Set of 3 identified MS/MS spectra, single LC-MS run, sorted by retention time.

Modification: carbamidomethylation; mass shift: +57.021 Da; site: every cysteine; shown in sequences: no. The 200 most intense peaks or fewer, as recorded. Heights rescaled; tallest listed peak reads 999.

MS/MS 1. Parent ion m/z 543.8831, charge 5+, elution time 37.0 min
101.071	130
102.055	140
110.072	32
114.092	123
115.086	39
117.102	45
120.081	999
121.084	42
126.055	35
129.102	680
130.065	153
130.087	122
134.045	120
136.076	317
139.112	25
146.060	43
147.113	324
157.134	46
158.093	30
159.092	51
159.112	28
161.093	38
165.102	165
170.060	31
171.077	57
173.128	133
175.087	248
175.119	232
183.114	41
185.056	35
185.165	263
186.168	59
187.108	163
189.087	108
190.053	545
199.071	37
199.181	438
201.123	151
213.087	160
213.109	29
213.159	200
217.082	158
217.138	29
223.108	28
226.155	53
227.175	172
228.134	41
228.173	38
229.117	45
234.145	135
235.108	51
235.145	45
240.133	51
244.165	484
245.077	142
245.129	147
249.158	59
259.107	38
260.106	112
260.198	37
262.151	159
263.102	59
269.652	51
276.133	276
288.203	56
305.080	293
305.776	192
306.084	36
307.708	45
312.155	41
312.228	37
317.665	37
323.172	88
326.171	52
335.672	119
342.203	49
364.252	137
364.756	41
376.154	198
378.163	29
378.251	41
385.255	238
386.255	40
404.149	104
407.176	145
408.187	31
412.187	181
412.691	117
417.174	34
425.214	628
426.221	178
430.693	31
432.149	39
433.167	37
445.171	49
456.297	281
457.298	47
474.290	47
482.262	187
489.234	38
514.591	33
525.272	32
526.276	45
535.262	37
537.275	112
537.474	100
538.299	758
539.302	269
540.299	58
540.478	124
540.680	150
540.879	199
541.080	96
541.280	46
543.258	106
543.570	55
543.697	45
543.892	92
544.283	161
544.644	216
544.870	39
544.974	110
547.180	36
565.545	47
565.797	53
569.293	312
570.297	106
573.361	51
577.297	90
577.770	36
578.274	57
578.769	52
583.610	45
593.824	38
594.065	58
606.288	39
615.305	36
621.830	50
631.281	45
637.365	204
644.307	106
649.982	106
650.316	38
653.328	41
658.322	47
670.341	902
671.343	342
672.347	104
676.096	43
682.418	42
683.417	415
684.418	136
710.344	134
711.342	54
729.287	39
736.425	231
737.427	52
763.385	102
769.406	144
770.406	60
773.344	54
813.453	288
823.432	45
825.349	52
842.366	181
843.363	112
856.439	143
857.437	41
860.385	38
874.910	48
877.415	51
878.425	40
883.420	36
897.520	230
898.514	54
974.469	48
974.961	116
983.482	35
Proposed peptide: VCKEFSHLGKEDFTSLSLVLYSR
Assignment confidence: 90%
Modifications: only the fixed ones; Error: +2.0 ppm; Share of listed intensity explained: 23%; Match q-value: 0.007
Fragment matches:
  102.055 imm(E)
  110.072 imm(H)
  120.081 imm(F)
  121.084 imm(F) M+1
  136.076 imm(Y)
  158.093 y1-NH3+
  175.119 y1+
  213.109 y3++
  260.106 b2+
  262.151 y2+
  269.652 y4++
  408.187 y3-NH3+
  425.214 y3+
  426.221 y3+ M+1
  538.299 y4+
  539.302 y4+ M+1
  540.478 precursor-NH3^5
  540.680 precursor-NH3^5 M+1
  540.879 precursor-NH3^5 M+2
  541.080 precursor-NH3^5 M+3
  637.365 y5+
  658.322 b11++
  874.910 b15-NH3++
  883.420 b15++
  974.469 b17-H2O++
  974.961 b17-NH3++
  983.482 b17++

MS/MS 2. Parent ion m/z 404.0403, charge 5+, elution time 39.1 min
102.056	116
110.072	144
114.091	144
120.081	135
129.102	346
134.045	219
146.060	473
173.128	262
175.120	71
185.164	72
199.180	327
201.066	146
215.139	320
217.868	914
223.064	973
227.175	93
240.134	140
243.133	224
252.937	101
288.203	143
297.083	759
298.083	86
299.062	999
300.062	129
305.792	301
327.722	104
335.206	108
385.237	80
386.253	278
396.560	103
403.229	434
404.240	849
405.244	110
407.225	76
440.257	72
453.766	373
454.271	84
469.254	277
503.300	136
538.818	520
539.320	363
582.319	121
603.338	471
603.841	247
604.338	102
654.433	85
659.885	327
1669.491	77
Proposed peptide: QKLQTVLEAVHDLLRPR
Assignment confidence: 99%
Modifications: none; Error: +0.6 ppm; Share of listed intensity explained: 28%; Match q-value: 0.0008
Fragment matches:
  102.056 imm(E)
  110.072 imm(H)
  120.081 b2-H2O++
  175.120 y1+
  240.134 b2-NH3+
  327.722 y5++
  385.237 y6++
  440.257 y11+++
  453.766 y7++
  454.271 y7++ M+1
  503.300 y8++
  538.818 y9++
  539.320 y9++ M+1
  582.319 b5-NH3+
  603.338 y10++
  603.841 y10++ M+1
  604.338 y10++ M+2
  654.433 y5+
  659.885 y11++

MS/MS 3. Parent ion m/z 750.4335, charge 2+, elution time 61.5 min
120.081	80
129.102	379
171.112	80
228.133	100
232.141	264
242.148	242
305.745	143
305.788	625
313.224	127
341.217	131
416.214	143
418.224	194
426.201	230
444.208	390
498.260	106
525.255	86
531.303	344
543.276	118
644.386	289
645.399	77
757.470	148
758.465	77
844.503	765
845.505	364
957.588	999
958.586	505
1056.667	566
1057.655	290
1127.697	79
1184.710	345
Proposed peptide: SDLGAVISLLLWGR
Assignment confidence: 99%
Modifications: none; Error: +1.1 ppm; Share of listed intensity explained: 76%; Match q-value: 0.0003
Fragment matches:
  171.112 LG internal
  228.133 GAV internal
  232.141 y2+
  242.148 LGA internal
  341.217 LGAV internal
  416.214 a5+
  418.224 y3+
  426.201 b5-H2O+
  444.208 b5+
  531.303 y4+
  543.276 b6+
  644.386 y5+
  757.470 y6+
  844.503 y7+
  845.505 y7+ M+1
  957.588 y8+
  958.586 y8+ M+1
  1056.667 y9+
  1127.697 y10+
  1184.710 y11+

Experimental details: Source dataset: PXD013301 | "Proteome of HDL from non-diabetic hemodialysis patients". Species: Homo sapiens. Sample details: material: HDL from plasma; clinical group: hemodialysis, non-diabetic. Digestion was done with trypsin. Measurements were performed with Q Exactive as the instrument.